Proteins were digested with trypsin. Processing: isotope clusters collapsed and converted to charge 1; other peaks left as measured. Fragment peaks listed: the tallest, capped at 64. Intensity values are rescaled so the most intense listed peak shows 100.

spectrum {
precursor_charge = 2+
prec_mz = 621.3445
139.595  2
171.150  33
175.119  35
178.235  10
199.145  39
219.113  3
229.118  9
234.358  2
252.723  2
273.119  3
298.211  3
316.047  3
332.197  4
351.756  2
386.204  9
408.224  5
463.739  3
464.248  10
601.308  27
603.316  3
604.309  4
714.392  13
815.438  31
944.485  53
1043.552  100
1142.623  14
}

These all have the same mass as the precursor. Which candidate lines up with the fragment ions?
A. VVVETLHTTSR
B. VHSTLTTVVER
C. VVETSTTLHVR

Answer: A
The b and y ion matches total 11 for A, 2 for B and 4 for C.

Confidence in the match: very strong
Assigned peaks: 175.119 y1, 464.248 y4, 601.308 y5, 714.392 y6, 815.438 y7, 408.224 y7^2, 944.485 y8, 1043.552 y9, 1142.623 y10, 199.145 b2, 298.211 b3, 463.739 y8-18^2, 171.150 a2, 229.118 internal VE